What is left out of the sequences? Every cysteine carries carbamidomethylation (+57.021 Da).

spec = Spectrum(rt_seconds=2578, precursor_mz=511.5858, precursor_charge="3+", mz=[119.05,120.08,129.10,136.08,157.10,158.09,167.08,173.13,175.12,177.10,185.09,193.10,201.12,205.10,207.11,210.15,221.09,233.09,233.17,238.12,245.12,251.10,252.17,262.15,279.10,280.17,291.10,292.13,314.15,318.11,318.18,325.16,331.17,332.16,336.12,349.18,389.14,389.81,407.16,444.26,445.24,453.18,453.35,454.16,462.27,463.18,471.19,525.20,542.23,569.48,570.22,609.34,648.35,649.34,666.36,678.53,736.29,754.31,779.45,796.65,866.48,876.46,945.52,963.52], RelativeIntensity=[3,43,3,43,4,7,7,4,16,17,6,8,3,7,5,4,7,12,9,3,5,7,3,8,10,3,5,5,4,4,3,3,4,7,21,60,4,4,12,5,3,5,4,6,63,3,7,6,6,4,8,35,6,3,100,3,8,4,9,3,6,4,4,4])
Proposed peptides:
1) YN(deam)GYAPSIGFLSSR (95%)
Molecular formula: C70H101N17O22
Calculated mass: 1531.7307 Da
Precursor mass error: +3.2 ppm
Share of listed intensity explained: 84%
Bond coverage: 11 of 13
Source protein: Tyrosine aminotransferase (TAT, P17735)
Residues: 106-119
Measured neutral mass: 1531.736 Da
Matched peaks:
- y1 +R, 175.12
- y2 +S, 262.15
- y3 +S, 349.18
- y4 +L, 462.27
- y5 +F, 609.34
- y6 +G, 666.36
- y7 +I, 779.45
- y8 +S, 866.48
- y9 +P, 963.52
- b2 +YN(deam), 279.10
- b3 +G, 336.12
- b5 +YA, 570.22
- b7 +PS, 754.31
- y1-NH3, 158.09
- y2-NH3, 245.12
- y3-H2O, 331.17
- y3-NH3, 332.16
- y4-H2O, 444.26
- y4-NH3, 445.24
- y6-H2O, 648.35
- y6-NH3, 649.34
- y9-H2O, 945.52
- b3-H2O, 318.11
- b7-H2O, 736.29
- a2, 251.10
- a5, 542.23
- int(PS-CO), 157.10
- int(PS-H2O), 167.08
- int(SI-CO), 173.13
- int(GF-CO), 177.10
- int(PS), 185.09
- int(GY-CO), 193.10
- int(SI), 201.12
- int(GF), 205.10
- int(GY), 221.09
- int(GYA), 292.13
- int(IGF), 318.18
- int(N(deam)GYA), 407.16
- imm(F), 120.08
- imm(Y), 136.08

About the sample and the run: Taxonomy: Homo sapiens. Proteins were subjected to digestion with trypsin. Peptide fragmentation: HCD.